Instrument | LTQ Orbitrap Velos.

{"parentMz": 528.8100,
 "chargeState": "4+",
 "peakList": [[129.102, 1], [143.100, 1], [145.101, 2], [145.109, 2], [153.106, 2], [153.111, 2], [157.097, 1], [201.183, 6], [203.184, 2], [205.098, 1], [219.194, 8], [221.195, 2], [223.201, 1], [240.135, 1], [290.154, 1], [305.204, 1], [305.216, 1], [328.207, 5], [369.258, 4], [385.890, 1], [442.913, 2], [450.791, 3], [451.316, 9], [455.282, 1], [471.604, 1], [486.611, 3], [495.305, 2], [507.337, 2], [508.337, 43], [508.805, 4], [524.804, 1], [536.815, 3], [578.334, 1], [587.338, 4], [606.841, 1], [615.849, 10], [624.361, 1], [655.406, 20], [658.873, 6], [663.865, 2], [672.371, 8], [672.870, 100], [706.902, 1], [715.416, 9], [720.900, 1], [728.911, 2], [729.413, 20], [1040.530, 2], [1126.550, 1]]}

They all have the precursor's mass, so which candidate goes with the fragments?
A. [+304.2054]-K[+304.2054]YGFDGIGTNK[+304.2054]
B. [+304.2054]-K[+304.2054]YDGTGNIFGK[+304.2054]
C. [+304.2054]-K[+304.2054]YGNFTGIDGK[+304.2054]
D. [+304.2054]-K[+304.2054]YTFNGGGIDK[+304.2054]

[+304.2054]-K[+304.2054]YDGTGNIFGK[+304.2054], listed as B.

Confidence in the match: 99%
Matched peaks:
672.87  b7++
508.34  y2+
655.41  y3+
729.41  b8++
615.85  b6++
451.32  y1+
328.21  y3++
587.34  b5++
369.26  b1++
536.82  b4++
450.79  b2++
663.87  b7-H2O++
578.33  b5-H2O++
720.90  b8-NH3++
305.22  intact tag
205.10  internal FG